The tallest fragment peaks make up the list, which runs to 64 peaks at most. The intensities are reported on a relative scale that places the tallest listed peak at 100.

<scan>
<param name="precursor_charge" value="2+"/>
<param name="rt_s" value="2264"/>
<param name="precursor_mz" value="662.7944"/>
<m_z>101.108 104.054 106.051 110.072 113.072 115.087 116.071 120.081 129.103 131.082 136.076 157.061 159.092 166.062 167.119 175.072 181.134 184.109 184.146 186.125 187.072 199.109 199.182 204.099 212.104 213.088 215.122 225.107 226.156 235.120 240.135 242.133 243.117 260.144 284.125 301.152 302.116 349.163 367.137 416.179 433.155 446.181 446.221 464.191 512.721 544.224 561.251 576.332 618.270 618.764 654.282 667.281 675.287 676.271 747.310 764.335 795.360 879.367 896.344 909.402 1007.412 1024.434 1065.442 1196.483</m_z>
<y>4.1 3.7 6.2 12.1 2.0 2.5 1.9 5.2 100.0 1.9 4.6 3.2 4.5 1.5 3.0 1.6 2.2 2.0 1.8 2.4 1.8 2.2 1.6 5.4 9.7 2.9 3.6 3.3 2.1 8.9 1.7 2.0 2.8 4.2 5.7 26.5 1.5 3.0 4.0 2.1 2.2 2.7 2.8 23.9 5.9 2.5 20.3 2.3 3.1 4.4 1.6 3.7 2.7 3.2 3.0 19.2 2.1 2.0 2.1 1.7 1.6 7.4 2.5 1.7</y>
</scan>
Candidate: KMWDPHNDPNA
Match confidence: 99%
Modifications: none
Molecular formula: C57H81N17O18S
Precursor mass error: +5.8 ppm
Explained intensity: 56%
Source protein: U1 small nuclear ribonucleoprotein 70 kDa (SNRNP70, P08621)
Protein positions: 87-97
Organism: Homo sapiens
Stretches of unproven order: none
Matched peaks: 101.108 = a1 | 104.054 = immonium M | 110.072 = immonium H | 159.092 = immonium W | 184.109 = internal-PN-28 | 187.072 = y2-17 | 204.099 = y2 | 212.104 = internal-PN | 213.088 = internal-DP | 235.120 = internal-PH | 242.133 = b2-18 | 243.117 = b2-17 | 260.144 = b2 | 284.125 = y3-17 | 301.152 = y3 | 302.116 = internal-WD | 349.163 = internal-PHN | 367.137 = internal-HND | 416.179 = y4 | 433.155 = internal-MWD | 446.221 = b3 | 464.191 = internal-DPHN | 512.721 = b8^2 | 544.224 = b4-17 | 561.251 = b4 | 618.270 = b10^2 | 654.282 = parent-17^2 | 667.281 = y6 | 675.287 = internal-PHNDPN | 747.310 = y7-17 | 764.335 = y7 | 795.360 = b6 | 879.367 = y8 | 909.402 = b7 | 1007.412 = b8-17 | 1024.434 = b8 | 1065.442 = y9 | 1196.483 = y10

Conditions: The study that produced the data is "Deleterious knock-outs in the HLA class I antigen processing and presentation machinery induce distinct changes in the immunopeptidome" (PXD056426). Species: Homo sapiens. Sample conditions: strain: HAP1; material: cultured cells; extract: HLA class I immunopeptides (W6/32 immunoprecipitation). Digestion protocol: none (no protease). Note that the data were acquired on Q Exactive HF with HCD fragmentation.